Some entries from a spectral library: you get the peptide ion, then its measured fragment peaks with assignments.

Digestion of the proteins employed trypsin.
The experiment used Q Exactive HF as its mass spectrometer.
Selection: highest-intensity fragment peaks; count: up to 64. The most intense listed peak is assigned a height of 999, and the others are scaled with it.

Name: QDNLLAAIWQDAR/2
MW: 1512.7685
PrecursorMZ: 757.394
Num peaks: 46
113.479 54
114.643 54
120.080 201
129.102 109
136.076 53
145.117 60
149.044 85
159.092 72 W immonium
167.055 301
175.118 172 y1
192.068 360
197.029 255
209.518 532
210.025 71
211.792 63
221.084 155
224.040 999
227.041 77
239.095 270
246.155 157 y2
281.052 131
299.061 929
300.817 73
341.108 154 b3-17
344.974 90
355.066 269
358.134 164 b3
358.209 58
359.027 532
415.034 255
426.197 113
429.086 132
443.228 63
454.190 135 b4-17
675.310 156 y5
722.057 63
766.052 62
788.397 94 y6
859.441 263 y7
860.434 73
885.494 159
930.482 366 y8
931.470 126
983.977 65
1043.551 169 y9
1156.654 65 y10
Confidence: almost certain

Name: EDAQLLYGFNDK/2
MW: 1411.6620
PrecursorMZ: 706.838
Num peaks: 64
101.071 53 Q immonium
102.055 34 a1
110.071 108
116.053 999
120.081 118 F immonium
129.102 139 y1-18
130.086 49 y1-17
136.075 117 Y immonium
147.112 79 y1
148.024 143
159.076 61
159.091 81
169.015 37
171.112 34
175.118 126
179.996 584
192.068 145
200.102 142
201.064 55
210.024 43
215.138 33
217.081 33 a2
224.040 171
227.065 61 b2-18
227.138 33
245.076 86 b2
261.072 39
262.142 52 y2
264.002 46
272.159 250
293.044 34
297.120 56
298.102 90 b3-18
315.129 88 internal DAQ
316.114 42 b3
327.032 135
333.139 35
347.038 64
359.158 56 y3-17
371.228 93
376.181 106 y3
410.069 83
426.162 112 b4-18
444.170 34 b4
449.134 125
523.247 64 y4
530.307 36
539.243 45 b5-18
557.254 41 b5
580.271 224 y5
597.227 32
601.341 95
635.119 80
688.339 68
714.422 74
743.333 286 y6
815.471 135
856.417 197 y7
926.493 41
943.529 201
969.497 120 y8
1042.596 203
1080.548 32
1141.655 45
Confidence: almost certain

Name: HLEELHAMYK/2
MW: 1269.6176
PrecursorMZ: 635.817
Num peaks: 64
110.071 999 H immonium
129.102 180 y1-18
130.086 88 y1-17
136.075 103 Y immonium
138.066 60
147.112 158 y1
156.076 136
157.096 35
175.118 69
178.133 79
206.128 45
209.714 60
209.739 35
210.026 57
213.159 106
223.155 473 a2
224.040 64
235.119 289
251.149 455 b2
253.129 806
267.114 33
284.196 234
288.202 53
292.103 44
292.165 44 y2-18
310.175 213 y2
355.269 56
362.180 98 b3-18
363.136 53
366.196 74
380.191 541 b3
401.714 48
415.710 527 b7^2
441.216 110 y3
467.232 47
481.232 152 b8^2
509.234 130 b4
512.253 119 y4
535.299 33
548.764 34
580.272 139
594.323 54 a5
613.364 62
622.319 171 b5
626.334 35
626.816 49 precursor-18^2
649.309 98 y5
693.357 79
711.309 70
731.376 36 a6
759.374 51 b6
762.389 47 y6
824.398 54
828.446 34
830.409 106 b7
874.369 49
891.428 51 y7
906.415 32
956.502 33
961.453 61 b8
1002.462 47 y8-18
1020.479 261 y8
1069.591 32
1133.565 171 y9
Confidence: almost certain